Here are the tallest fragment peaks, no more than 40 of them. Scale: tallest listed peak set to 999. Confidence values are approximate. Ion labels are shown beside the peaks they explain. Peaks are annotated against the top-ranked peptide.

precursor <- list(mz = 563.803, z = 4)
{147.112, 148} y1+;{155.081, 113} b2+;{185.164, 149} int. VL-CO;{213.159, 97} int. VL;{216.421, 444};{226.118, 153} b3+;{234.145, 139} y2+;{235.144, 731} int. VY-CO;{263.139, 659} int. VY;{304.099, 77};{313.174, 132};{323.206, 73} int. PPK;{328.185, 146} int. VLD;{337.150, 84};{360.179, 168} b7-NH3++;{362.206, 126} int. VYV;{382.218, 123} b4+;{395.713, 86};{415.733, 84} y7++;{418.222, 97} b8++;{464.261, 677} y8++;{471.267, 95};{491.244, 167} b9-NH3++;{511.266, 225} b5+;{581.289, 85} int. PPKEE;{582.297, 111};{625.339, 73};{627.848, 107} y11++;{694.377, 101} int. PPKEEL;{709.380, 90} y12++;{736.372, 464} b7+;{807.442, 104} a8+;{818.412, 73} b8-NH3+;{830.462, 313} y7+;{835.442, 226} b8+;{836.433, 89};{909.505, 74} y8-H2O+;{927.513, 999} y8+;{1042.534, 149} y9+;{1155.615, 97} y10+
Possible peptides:
* GPAREPQVYVLDPPKEELSK	99%
Mods: none
Bond coverage: 13 of 19
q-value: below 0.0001

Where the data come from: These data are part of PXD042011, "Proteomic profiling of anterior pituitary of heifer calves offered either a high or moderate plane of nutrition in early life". This one is from Bos taurus. Conditions of this sample: material: anterior pituitary; time: 21 weeks of age. The digest was prepared with trypsin. Fragmentation by HCD; spectra measured on Q Exactive HF.